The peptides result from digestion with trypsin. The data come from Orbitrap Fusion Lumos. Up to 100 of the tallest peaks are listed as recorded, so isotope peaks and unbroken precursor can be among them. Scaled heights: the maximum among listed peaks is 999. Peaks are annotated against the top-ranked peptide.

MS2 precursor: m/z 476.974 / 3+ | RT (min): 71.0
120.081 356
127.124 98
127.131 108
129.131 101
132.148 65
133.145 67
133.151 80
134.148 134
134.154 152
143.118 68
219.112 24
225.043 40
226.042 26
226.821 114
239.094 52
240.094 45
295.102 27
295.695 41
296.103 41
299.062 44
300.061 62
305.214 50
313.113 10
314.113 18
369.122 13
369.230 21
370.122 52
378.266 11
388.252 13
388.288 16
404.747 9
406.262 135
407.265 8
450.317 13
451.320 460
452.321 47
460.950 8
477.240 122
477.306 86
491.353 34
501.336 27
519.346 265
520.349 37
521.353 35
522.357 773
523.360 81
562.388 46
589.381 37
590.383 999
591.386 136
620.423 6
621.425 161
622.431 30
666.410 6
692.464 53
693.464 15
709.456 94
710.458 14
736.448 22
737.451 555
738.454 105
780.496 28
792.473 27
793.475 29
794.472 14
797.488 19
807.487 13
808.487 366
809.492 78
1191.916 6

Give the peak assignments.
y1 at 451.320 | y2 at 522.357 | y3 at 621.425 | y4 at 692.464 | b1 at 406.262 | b2 at 519.346 | b3 at 590.383 | b4 at 737.451 | b5 at 808.487 | b2-H2O at 501.336 | a1 at 378.266 | a2 at 491.353 | a3 at 562.388 | a4 at 709.456 | a5 at 780.496 | internal-AF at 219.112 | immonium F at 120.081 | cleaved tag at 305.214 | reporter at 127.124 | reporter at 127.131 | reporter at 129.131 | reporter at 132.148 | reporter at 133.145 | reporter at 133.151 | reporter at 134.148 | reporter at 134.154 | b1 iso1 at 407.265 | y1 iso1 at 452.321 | b2 iso1 at 520.349 | y2 iso1 at 523.360 | b3 iso1 at 591.386 | y3 iso1 at 622.431 | y4 iso1 at 693.464 | a4 iso1 at 710.458 | b4 iso1 at 738.454 | b5 iso1 at 809.492

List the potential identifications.
1) (+304.21)-TIAFAVAK(+304.21) (99%)

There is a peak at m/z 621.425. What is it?
The peak at m/z 621.425 is the ion y3, which here means the last 3 residues (VAK), charge 1+.